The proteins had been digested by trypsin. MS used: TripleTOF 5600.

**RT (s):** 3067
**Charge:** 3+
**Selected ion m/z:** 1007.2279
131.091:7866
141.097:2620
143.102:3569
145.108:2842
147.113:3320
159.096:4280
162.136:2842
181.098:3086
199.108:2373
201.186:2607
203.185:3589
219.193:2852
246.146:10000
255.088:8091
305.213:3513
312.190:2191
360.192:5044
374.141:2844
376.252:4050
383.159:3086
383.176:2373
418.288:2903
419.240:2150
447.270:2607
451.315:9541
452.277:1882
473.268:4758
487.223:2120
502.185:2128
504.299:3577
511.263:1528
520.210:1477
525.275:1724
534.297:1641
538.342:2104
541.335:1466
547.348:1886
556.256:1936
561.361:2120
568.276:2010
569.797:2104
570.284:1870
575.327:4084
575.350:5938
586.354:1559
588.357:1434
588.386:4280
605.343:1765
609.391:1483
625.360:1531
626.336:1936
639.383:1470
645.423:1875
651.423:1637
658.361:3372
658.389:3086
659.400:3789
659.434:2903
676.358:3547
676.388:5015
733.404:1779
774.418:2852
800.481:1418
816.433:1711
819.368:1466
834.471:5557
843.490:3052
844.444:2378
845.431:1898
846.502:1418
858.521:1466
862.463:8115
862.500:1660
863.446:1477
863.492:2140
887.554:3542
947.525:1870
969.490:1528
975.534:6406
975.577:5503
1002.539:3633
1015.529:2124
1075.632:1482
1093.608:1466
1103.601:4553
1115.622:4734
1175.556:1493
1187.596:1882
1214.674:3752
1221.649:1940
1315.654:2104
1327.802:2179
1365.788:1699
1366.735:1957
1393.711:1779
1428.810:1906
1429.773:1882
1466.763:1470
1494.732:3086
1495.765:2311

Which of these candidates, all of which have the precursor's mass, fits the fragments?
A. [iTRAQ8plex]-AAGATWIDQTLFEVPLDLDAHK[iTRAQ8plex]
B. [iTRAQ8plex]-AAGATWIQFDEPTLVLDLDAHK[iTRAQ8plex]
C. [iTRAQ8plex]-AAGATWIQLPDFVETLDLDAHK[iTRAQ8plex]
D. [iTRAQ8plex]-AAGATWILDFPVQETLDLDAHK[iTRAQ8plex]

Result: B, [iTRAQ8plex]-AAGATWIQFDEPTLVLDLDAHK[iTRAQ8plex]. The matched b and y ions number 9 for A, 13 for B, 10 for C and 9 for D.

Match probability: 0.99
Peaks accounted for: y(1) (451.315) | b(6) (862.463) | b(7) (975.534) | b(4) (575.350) | a(6) (834.471) | b(5) (676.388) | y(7) (1115.622) | b(8) (1103.601) | y(2) (588.386) | b(1) (376.252) | y(3) (659.400) | y(8) (1214.674) | y(6) (1002.539) | b(3) (504.299) | b(5)-18 (658.389) | b(11) (1494.732) | y(4) (774.418) | b(6)-18 (844.444) | int. PTL (312.190) | y(9) (1327.802) | y(10) (1428.810) | a(4) (547.348)